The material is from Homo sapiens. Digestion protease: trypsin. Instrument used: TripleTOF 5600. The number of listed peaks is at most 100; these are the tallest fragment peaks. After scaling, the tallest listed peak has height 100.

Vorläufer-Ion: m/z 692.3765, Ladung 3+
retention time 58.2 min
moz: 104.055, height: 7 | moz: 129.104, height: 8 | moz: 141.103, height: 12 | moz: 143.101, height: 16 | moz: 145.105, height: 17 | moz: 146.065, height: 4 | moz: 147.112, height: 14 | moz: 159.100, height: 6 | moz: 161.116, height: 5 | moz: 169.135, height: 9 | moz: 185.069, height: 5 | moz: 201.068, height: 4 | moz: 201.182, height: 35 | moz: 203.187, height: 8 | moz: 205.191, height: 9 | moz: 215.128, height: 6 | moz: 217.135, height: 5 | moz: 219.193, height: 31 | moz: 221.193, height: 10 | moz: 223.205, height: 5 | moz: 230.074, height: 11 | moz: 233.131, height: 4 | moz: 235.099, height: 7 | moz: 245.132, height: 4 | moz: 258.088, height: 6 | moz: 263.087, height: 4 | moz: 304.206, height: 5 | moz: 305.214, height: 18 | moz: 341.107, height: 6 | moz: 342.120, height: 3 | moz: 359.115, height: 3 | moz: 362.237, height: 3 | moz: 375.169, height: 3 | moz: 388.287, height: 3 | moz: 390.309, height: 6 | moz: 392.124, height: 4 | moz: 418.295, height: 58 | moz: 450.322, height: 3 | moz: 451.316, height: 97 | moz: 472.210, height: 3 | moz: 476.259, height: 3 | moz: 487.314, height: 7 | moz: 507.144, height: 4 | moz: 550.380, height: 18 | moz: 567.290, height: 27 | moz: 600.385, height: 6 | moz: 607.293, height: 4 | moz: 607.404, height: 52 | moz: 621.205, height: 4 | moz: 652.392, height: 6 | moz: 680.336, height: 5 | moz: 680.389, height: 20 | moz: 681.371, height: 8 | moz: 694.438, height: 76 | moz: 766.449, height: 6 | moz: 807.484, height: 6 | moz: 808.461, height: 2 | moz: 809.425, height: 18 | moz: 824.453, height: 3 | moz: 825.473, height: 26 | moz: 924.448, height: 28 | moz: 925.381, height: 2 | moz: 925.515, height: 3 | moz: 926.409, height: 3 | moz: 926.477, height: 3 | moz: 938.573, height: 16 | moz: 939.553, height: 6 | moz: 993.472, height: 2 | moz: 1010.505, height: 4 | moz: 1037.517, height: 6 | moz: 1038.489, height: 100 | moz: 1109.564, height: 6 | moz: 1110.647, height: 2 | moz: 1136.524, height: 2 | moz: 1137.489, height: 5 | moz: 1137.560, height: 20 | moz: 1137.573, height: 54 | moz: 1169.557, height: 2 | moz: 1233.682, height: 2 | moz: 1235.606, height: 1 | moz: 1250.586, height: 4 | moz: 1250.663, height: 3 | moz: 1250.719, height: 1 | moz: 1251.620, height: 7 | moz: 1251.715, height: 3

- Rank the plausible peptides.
  (itraq8)-IC(mmts)LEDNVLMSGVK(itraq8)
Posterior probability: 99%

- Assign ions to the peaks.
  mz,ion
451.316,y1
550.380,y2
607.404,y3
304.206,y3(2+)
694.438,y4
825.473,y5
938.573,y6
418.295,b1
567.290,b2
680.389,b3
809.425,b4
924.448,b5
1038.489,b6
1137.560,b7
1250.663,b8
807.484,y5-18
808.461,y5-17
390.309,a1
652.392,a3
1109.564,a7
217.135,int LM-28
230.074,int DN
245.132,int LM
263.087,int C(mmts)L
341.107,int EDN-18
359.115,int EDN
375.169,int MSGV
104.055,imm(M)
305.214,tag ion